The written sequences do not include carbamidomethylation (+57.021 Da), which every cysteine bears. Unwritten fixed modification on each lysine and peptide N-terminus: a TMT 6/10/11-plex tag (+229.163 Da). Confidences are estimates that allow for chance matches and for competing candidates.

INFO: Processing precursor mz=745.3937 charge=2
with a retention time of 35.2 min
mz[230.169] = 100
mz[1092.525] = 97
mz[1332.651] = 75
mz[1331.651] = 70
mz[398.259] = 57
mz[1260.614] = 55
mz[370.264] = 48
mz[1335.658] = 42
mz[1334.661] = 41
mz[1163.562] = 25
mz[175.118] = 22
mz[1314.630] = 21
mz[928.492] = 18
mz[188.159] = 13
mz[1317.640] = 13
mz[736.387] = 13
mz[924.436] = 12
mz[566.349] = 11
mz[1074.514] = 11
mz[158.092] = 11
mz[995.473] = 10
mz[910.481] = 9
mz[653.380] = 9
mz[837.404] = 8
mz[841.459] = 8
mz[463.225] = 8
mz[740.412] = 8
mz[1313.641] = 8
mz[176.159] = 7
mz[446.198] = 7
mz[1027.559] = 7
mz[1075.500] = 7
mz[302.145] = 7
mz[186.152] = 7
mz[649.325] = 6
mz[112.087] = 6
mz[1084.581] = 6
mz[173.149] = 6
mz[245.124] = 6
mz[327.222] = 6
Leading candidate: PAPASSTSVGSGSR
Confidence in the match: 99%
Also possible: none found
Modified residues: only the fixed ones
Molecular formula: C58[13C]4H105N18[15N]O23
Calculated monoisotopic mass: 1488.7735 Da
Precursor error: -0.5 ppm
Explained intensity: 60%
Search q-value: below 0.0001
Protein: Protein transport protein Sec61 subunit beta (Sec61beta, Q7JZN0)
Taxon: Drosophila melanogaster
Residues whose order the peaks leave open: S11-S13
Identified fragments:
112.087  imm. R-NH3
158.092  y1-NH3
175.118  y1
230.169  cleaved tag
245.124  y2-NH3
302.145  y3-NH3
327.222  b1
370.264  a2
398.259  b2
446.198  y5-NH3
463.225  y5
566.349  b4
649.325  y7
653.380  b5
736.387  prec-H2O^2+
740.412  b6
837.404  y9
841.459  b7
910.481  b8-H2O
924.436  y10
928.492  b8
995.473  y11
1027.559  b9
1074.514  y12-H2O
1075.500  y12-NH3
1084.581  b10
1092.525  y12
1163.562  y13

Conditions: Taxon: Drosophila melanogaster. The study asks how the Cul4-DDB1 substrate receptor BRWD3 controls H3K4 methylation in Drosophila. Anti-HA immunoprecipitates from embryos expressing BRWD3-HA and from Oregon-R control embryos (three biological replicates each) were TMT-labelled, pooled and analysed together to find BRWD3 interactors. The sample: material: embryos; time: 18-24 h after egg laying; extract: anti-HA immunoprecipitation; mixed conditions: BRWD3-HA IP and Oregon-R control IP, 3 replicates each. Proteolysis: trypsin. Peptides were fragmented with HCD and the spectra were recorded on Orbitrap Fusion.